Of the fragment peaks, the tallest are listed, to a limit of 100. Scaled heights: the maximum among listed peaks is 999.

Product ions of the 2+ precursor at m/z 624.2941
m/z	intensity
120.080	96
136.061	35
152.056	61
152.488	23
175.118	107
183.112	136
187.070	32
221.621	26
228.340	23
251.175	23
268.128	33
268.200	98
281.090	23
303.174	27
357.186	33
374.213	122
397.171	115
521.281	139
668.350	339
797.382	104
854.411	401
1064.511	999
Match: LS[+79.9663]LGEFFAQR
Confidence in the match: very high, 99%
PTMs: phosphorylation on S2
Error: -0.9 ppm
Bonds covered: 8 of 9
Protein match: Centrosomal protein of 192 kDa (CEP192, Q8TEP8)
Location: 579-588
Species: Homo sapiens
Observed mass: 1246.574 Da
Peak identities: 120.080: F immonium; 175.118: y1+; 183.112: b2-H3PO4+; 187.070: int(GE); 281.090: b2+; 303.174: y2+; 357.186: y3-NH3+; 374.213: y3+; 521.281: y4+; 668.350: y5+; 797.382: y6+; 854.411: y7+

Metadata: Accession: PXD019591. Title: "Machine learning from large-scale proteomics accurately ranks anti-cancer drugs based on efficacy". Sample species: Homo sapiens. Sample conditions: material: cancer cell line. enzyme=trypsin. The data come from Q Exactive Plus.